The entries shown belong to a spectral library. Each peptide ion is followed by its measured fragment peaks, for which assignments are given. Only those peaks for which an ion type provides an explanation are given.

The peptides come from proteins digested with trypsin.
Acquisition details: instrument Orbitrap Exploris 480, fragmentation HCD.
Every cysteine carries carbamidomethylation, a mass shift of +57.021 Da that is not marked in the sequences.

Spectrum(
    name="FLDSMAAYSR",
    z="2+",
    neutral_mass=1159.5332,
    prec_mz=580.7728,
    x=np.array([120.081, 136.076, 175.119, 233.164, 261.159, 496.252, 567.288, 698.329, 785.361, 900.386, 1013.465]),
    height=np.array([10000, 3401, 4009, 6143, 1738, 1133, 2780, 1651, 2952, 9478, 1308]),
    label=["F immonium", "Y immonium", "y1", "a2", "b2", "y4", "y5", "y6", "y7", "y8", "y9"]
)
Chance of being right: 0.99